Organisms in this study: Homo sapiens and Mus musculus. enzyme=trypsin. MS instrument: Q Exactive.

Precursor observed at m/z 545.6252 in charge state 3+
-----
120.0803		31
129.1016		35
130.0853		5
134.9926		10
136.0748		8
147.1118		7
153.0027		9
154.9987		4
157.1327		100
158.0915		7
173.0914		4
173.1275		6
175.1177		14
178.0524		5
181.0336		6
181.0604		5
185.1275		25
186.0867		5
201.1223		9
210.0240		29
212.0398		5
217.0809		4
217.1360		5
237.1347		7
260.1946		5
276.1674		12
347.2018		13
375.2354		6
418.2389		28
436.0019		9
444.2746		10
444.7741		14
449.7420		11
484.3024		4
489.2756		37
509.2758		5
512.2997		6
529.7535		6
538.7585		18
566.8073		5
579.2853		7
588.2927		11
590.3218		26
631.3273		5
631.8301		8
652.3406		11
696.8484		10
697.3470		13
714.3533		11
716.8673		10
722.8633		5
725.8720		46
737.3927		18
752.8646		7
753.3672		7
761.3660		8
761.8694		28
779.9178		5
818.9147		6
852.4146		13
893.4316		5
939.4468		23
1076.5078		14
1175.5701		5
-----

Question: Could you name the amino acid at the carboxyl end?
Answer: R (arginine).

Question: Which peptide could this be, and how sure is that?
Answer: AIFKVHSDFTAAATR (0.99)

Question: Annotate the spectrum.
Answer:
- y1, 175.1177
- y2, 276.1674
- y3, 347.2018
- y4, 418.2389
- y5, 489.2756
- y6, 590.3218
- y7, 737.3927
- y8, 852.4146
- y9, 939.4468
- y10, 1076.5078
- y10^2+, 538.7585
- y11, 1175.5701
- y11^2+, 588.2927
- y12^2+, 652.3406
- y13^2+, 725.8720
- b2, 185.1275
- b8^2+, 449.7420
- y1-17, 158.0915
- y10-18^2+, 529.7535
- y11-18^2+, 579.2853
- y13-18^2+, 716.8673
- a2, 157.1327
- internal TA, 173.0914
- internal VH, 237.1347
- internal FKV, 375.2354
- Imm-F, 120.0803

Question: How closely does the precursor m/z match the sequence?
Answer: The deviation from the calculated m/z of 545.6265 is -2.4 ppm.

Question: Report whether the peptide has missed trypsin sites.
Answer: It contains 1, located after K4.